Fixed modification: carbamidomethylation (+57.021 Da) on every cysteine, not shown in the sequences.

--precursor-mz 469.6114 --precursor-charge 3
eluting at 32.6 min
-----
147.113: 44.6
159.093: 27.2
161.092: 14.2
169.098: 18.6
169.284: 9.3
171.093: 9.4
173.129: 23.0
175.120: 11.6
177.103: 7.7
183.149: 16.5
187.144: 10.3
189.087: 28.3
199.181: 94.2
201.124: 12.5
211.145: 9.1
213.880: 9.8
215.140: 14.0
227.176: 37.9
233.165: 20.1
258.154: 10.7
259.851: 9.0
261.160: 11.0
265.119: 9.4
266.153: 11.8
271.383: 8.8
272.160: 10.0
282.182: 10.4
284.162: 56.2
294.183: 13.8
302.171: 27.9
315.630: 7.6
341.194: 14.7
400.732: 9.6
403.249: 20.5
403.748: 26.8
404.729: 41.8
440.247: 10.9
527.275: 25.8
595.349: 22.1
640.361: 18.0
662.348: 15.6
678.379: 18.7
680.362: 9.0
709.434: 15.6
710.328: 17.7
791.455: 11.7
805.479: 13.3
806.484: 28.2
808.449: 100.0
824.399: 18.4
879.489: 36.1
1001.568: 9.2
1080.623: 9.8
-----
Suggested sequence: IITSIAPAIWGHK [high]
Elemental formula: C67H107N17O16; Calculated monoisotopic mass: 1405.8082 Da; Explained intensity: 63%; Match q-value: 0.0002; Stretches of unproven order: T3-I5, P7-A8, G11-H12
Peak identities:
y(1)	147.113
y(3)	341.194
y(4)	527.275
y(5)	640.361
y(7)	808.449
y(7)^2+	404.729
y(8)	879.489
y(8)^2+	440.247
b(2)	227.176
a(2)	199.181
int TS-CO	161.092
int AP	169.098
int SI-CO	173.129
int IT-CO	187.144
int TS	189.087
int SI	201.124
int IT	215.140
int SIA	272.160
int IAP	282.182
int ITS-H2O	284.162
int ITS	302.171
int PAIWGH	662.348
W immonium	159.093

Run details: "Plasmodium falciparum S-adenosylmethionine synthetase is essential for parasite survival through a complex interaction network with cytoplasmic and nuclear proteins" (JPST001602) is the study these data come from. Recorded for this sample: organism: Plasmodium falciparum; strain: NF54; extract: streptavidin pull-down of biotinylated proteins; method: nanoLC-MS/MS Orbitrap Exploris 480 DDA positive mode. Protease used: trypsin. Fragmentation technique: HCD.